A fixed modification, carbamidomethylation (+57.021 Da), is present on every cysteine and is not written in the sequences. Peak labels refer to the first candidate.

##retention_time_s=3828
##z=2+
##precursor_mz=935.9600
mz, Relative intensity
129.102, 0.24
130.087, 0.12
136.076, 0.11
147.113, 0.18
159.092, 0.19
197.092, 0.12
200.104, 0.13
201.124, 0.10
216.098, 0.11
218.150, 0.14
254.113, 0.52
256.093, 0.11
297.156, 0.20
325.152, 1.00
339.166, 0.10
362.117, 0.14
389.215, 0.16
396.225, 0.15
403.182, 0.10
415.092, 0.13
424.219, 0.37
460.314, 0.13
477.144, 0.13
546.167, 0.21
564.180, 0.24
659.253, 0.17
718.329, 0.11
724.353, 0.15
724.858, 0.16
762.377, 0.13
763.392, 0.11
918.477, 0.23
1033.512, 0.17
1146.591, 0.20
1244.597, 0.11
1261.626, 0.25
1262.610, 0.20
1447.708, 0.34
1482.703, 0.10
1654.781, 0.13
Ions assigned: y1-H2O at 129.10; y1-NH3 at 130.09; y1 at 147.11; imm. W at 159.09; b2 at 197.09; y2-NH3 at 201.12; y2 at 218.15; b3 at 254.11; a4 at 297.16; b4 at 325.15; y4 at 389.22; a5 at 396.23; b5 at 424.22; y12 2+ at 724.35; y12 2+ 13C at 724.86; y7 at 762.38; y8 at 918.48; y9 at 1033.51; y10 at 1146.59; y11-NH3 at 1244.60; y11 at 1261.63; y12 at 1447.71; b13 at 1482.70
Match: VN[Ammonia-loss]GAVWDLDRPFEGNAK
Probability: 0.75
Precursor neutral mass: 1869.905 Da

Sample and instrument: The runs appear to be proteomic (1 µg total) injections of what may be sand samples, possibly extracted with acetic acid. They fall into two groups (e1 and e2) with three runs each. Enzyme: trypsin. Fragmented by HCD.